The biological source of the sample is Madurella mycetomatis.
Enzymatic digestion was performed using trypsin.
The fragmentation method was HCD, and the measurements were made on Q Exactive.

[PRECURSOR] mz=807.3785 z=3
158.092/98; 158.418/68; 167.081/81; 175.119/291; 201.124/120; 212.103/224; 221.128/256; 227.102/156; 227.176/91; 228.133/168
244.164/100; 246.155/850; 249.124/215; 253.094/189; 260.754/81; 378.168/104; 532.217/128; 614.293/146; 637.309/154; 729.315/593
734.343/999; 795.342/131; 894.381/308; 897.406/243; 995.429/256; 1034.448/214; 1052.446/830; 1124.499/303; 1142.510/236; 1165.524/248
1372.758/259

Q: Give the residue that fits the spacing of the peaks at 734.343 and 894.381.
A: Spacing 160.038 -> cysteine (C) with carbamidomethylation, residue mass 160.031.

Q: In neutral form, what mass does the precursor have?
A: Computed: 2419.114 Da. Method: (m/z − 1.00728) × 3.

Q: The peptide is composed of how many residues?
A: Peptide length = 22 residues.

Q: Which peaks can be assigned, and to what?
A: 734.343 (y6), 246.155 (y2), 1052.446 (y9), 729.315 (b6), 894.381 (y7), 1124.499 (b11-H2O), 175.119 (y1), 221.128 (a2), 995.429 (y8), 1165.524 (y10), 897.406 (b8), 1142.510 (b11), 249.124 (b2), 1034.448 (y9-H2O), 253.094 (internal-HD), 227.102 (internal-PE), 614.293 (b5), 201.124 (internal-SL), 378.168 (b3), 158.092 (y1-NH3), 227.176 (internal-LI)

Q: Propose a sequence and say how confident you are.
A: TFEVHDPATGSLIGTC[Carbamidomethyl]PEFDAR
P(correct): 99%

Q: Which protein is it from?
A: Succinate-semialdehyde dehydrogenase (MMYC01_201785, A0A175WF97), residues 68 to 89.